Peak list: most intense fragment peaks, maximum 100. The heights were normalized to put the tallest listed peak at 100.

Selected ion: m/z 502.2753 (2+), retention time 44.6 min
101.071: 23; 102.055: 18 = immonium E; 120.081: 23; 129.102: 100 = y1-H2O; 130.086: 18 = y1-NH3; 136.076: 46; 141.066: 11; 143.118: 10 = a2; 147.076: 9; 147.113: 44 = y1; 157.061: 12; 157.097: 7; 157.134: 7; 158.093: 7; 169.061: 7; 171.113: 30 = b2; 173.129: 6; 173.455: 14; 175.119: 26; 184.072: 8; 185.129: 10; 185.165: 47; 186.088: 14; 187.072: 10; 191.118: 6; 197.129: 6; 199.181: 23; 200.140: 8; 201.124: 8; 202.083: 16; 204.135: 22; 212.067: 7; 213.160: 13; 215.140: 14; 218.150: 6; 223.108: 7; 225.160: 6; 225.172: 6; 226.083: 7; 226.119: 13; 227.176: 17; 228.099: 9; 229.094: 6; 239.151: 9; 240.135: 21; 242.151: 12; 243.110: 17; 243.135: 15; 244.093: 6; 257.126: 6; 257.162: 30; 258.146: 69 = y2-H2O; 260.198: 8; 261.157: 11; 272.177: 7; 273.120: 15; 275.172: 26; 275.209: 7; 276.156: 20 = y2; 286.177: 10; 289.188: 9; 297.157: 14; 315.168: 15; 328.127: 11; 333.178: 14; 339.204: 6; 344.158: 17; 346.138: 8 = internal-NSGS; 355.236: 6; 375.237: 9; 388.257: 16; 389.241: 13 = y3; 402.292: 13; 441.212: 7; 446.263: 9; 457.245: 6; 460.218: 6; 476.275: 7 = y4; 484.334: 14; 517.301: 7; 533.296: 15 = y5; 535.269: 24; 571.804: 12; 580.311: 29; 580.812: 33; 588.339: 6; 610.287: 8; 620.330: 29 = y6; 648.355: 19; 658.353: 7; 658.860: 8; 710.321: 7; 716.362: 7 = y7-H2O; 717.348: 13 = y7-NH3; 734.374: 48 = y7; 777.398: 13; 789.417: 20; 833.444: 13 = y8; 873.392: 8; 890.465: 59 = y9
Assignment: IGVNSGSIEK
Match confidence: high, 99%
Other contenders: none close
PTMs: none | Mass error: +1.5 ppm | Backbone bonds with an ion: 9 of 9 | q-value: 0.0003 | Source protein: 4-hydroxy-3-methylbut-2-en-1-yl diphosphate synthase (flavodoxin) (ispG, Q8RG40) | Location: 127-136 | Protein's organism: Fusobacterium nucleatum | Residues the ladder does not order: none
Probably co-isolated: VLSNAAIEGK, charge 2, m/z 501.29; its peaks: y2 204.14, b2 213.16, y3 333.18, y4 446.26, y5 517.30, y6 588.34, y8 789.42

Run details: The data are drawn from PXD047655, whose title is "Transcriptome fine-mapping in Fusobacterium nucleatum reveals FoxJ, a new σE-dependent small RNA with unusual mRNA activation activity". This one is from Fusobacterium nucleatum subsp. nucleatum ATCC 23726. Sample details: strain: ATCC 23726; material: cells; genome: NZ_CP028109.1. Protease for the digest: trypsin. For these measurements the instrument was Orbitrap Fusion and fragmentation was done by HCD.